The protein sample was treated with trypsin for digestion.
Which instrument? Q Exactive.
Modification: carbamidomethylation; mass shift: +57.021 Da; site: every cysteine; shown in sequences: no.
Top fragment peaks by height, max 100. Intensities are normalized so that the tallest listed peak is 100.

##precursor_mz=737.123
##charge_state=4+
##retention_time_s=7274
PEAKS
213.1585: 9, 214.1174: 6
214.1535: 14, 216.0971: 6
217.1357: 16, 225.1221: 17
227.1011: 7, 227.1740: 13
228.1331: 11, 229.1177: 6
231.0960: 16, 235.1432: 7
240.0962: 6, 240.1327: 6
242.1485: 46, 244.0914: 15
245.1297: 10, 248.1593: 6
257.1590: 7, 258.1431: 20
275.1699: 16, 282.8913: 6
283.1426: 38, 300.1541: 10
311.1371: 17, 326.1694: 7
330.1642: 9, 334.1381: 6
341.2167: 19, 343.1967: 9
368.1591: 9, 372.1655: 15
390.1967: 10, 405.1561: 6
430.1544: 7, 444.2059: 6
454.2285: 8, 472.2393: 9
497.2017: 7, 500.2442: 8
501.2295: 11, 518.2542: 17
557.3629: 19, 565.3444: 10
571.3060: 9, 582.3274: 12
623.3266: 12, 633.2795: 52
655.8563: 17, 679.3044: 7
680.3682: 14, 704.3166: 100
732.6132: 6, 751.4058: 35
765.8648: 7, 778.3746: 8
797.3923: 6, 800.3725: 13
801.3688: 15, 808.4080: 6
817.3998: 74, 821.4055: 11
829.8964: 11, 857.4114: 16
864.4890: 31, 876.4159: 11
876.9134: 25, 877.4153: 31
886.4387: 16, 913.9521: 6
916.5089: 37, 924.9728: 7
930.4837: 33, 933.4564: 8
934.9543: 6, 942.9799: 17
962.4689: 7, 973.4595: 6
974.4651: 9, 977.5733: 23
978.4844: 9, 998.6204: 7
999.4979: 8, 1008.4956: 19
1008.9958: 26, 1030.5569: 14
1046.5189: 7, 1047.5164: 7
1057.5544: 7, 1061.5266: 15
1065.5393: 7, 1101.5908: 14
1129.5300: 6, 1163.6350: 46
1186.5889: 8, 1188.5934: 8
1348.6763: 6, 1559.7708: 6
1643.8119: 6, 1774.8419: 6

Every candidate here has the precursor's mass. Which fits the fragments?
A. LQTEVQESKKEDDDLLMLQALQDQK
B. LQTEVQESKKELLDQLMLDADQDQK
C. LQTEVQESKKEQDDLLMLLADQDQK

It is C, LQTEVQESKKEQDDLLMLLADQDQK.

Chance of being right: 0.99
Peak assignments: 704.3166 y(6); 817.3998 y(7); 633.2795 y(5); 242.1485 b(2); 930.4837 y(8); 1008.9958 b(17)++ iso1; 258.1431 y(2)-NH3; 1008.4956 b(17)++; 942.9799 b(16)++; 225.1221 b(2)-NH3; 518.2542 y(4); 275.1699 y(2); 886.4387 b(15)++; 1061.5266 y(9); 214.1535 a(2); 800.3725 y(7)-NH3; 829.8964 b(14)++; 501.2295 y(4)-NH3; 390.1967 y(3); 300.1541 int. LAD; 571.3060 b(5); 330.1642 int. TEV; 472.2393 b(4); 343.1967 b(3); 999.4979 b(17)-H2O++; 500.2442 y(4)-H2O; 454.2285 b(4)-H2O; 326.1694 b(3)-NH3; 430.1544 int. ADQD; 257.1590 y(2)-H2O; 444.2059 int. VQES; 1774.8419 y(15); 732.6132 precursor-H2O++++